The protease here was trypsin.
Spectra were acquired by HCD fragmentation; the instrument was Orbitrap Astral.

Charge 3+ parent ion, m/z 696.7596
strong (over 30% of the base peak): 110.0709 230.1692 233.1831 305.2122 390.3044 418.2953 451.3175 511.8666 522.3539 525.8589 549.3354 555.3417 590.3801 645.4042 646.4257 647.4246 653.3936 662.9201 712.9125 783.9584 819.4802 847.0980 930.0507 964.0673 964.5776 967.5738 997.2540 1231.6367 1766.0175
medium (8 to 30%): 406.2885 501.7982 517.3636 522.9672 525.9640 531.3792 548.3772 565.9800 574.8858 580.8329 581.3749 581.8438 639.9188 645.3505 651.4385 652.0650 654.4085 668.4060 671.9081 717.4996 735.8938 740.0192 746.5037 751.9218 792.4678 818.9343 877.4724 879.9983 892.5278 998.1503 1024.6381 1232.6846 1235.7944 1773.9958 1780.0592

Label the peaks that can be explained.
mz,ion
305.2122,cleaved tag
390.3044,a1
418.2953,b1
451.3175,y1
522.3539,y2
525.8589,b4(2+)
581.3749,b5-H2O(2+)
590.3801,b5(2+)
645.4042,b6-H2O(2+)
653.3936,y3
654.4085,b6(2+)
783.9584,b8(2+)
792.4678,y8(2+)
819.4802,b9(2+)

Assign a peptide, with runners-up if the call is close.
{"[+304.2071]-ISK[+304.2071]LEQQMAK[+304.2071]": 0.99}

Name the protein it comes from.
Coronin-1C (CORO1C, Q9ULV4), residues 462 to 471.

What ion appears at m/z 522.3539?
The peak at m/z 522.3539 comes from y2, that is, the last 2 residues (AK), charge 1+.

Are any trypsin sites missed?
missed=1; after K3.

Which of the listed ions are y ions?
y1, y2, y3 and y8.